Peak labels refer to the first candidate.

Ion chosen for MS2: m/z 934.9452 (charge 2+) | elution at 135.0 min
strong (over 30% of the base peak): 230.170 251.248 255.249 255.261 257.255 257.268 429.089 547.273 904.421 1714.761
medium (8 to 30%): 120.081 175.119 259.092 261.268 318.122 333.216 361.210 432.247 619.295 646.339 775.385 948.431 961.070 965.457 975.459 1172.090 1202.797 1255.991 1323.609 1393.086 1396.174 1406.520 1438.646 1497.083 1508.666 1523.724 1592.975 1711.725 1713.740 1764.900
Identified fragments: 175.119 (y1), 619.295 (y5), 965.457 (y8), 1508.666 (y13), 361.210 (b1), 432.247 (b2), 547.273 (b3), 646.339 (b4), 775.385 (b5), 904.421 (b6), 975.459 (b7), 318.122 (y2-NH3), 948.431 (y8-NH3), 333.216 (a1), 120.081 (immonium F), 230.170 (whole tag)
Proposed peptides: {"[TMT6plex]-MADVEEAFQGNLC[Carbamidomethyl]R": 0.99}
Mods: a TMT 6/10/11-plex tag on the N-terminus and carbamidomethylation on C13
Precursor error: -0.1 ppm
Matched intensity: 41%
Cleavages seen: 9 of 13
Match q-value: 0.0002
Source protein: Xanthine dehydrogenase/oxidase (A0A3Q2CXN6)
Species: Cyprinodon variegatus
Neutral mass: 1867.876 Da

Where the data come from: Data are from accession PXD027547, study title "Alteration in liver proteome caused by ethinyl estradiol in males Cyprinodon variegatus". The sample analysed here came from Cyprinodon variegatus. The sample: run type: fraction series; material: liver; sex: male; TMT mix: 5 ethinyl estradiol 100 ng/L pools and 5 solvent control (DMSO) pools; time: 7 days exposure. The protease here was trypsin. The mass spectrometer was LTQ Orbitrap Elite.